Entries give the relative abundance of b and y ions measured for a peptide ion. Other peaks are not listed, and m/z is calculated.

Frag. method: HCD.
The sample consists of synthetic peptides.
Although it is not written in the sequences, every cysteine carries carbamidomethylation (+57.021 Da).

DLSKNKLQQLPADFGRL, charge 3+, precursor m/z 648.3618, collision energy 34
[
132.102=51 "y1",
229.118=176 "b2",
288.203=6 "y2",
316.150=26 "b3",
345.224=26 "y3",
388.208=191 "y7^2",
400.237=8 "b7^2",
444.245=14 "b4",
444.751=11 "y8^2",
464.267=27 "b8^2",
492.293=448 "y4",
528.296=31 "b9^2",
558.288=38 "b5",
584.838=16 "b10^2",
607.320=155 "y5",
678.357=147 "y6",
686.383=27 "b6",
693.399=10 "y12^2",
750.420=20 "y13^2",
775.410=1000 "y7",
799.467=36 "b7",
814.468=15 "y14^2",
857.984=36 "y15^2",
888.494=88 "y8",
906.492=20 "b16^2",
1016.552=36 "y9",
1055.584=17 "b9",
1144.611=24 "y10",
1168.668=15 "b10",
1257.695=18 "y11"
]

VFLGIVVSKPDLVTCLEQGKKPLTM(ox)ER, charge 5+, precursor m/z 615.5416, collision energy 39
[
175.119=674 "y1",
247.144=1000 "b2",
304.162=62 "y2",
360.228=59 "b3",
381.694=60 "y6^2",
417.250=147 "b4",
445.742=57 "y7^2",
451.197=52 "y3",
509.789=35 "y8^2",
530.334=65 "b5",
538.300=110 "y9^2",
602.329=138 "y10^2",
665.329=58 "y5",
666.851=94 "y11^2",
711.034=74 "y18^3",
723.393=203 "y12^2",
762.381=954 "y6",
803.408=119 "y13^2",
853.932=240 "y14^2",
890.476=271 "y7",
903.466=139 "y15^2",
960.008=62 "y16^2",
1017.522=95 "y17^2",
1018.571=79 "y8",
1066.048=263 "y18^2",
1075.593=147 "y9",
1203.651=73 "y10",
1332.694=62 "y11"
]

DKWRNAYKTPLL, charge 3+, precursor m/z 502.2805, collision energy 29
[
132.102=557 "y1",
244.129=116 "b2",
245.186=137 "y2",
293.658=42 "b4^2",
342.239=211 "y3",
350.680=59 "b5^2",
386.198=60 "b6^2",
430.208=18 "b3",
467.730=65 "b7^2",
531.778=142 "b8^2",
538.317=122 "y9^2",
571.381=38 "y5",
582.301=420 "b9^2",
630.828=204 "b10^2",
631.356=1000 "y10^2",
687.370=581 "b11^2",
734.445=49 "y6",
771.390=23 "b6",
934.453=71 "b7",
1062.548=49 "b8",
1163.596=24 "b9"
]

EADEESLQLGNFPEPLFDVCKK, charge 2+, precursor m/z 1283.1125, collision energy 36
[
147.113=106 "y1",
275.208=242 "y2",
316.114=278 "b3",
435.238=750 "y3",
445.157=299 "b4",
534.307=612 "y4",
574.199=137 "b5",
649.334=516 "y5",
661.231=153 "b6",
774.315=118 "b7",
796.402=356 "y6",
1006.539=1000 "y8",
1232.634=726 "y10",
1379.703=183 "y11",
1550.767=285 "y13",
1663.851=185 "y14"
]

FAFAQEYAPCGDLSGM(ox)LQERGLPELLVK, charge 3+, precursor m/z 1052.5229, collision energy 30
[
147.113=60 "y1",
219.113=238 "b2",
246.181=70 "y2",
359.265=65 "y3",
366.181=256 "b3",
437.218=120 "b4",
472.349=75 "y4",
565.277=88 "b5",
694.320=108 "b6",
698.445=171 "y6",
799.950=18 "y14^2",
843.466=48 "y15^2",
857.383=71 "b7",
900.008=58 "y16^2",
928.420=90 "b8",
986.033=64 "y18^2",
1024.651=24 "y9",
1114.574=1000 "y20^2",
1150.093=321 "y21^2",
1231.625=220 "y22^2",
1296.146=151 "y23^2",
1360.175=57 "y24^2",
1395.694=51 "y25^2"
]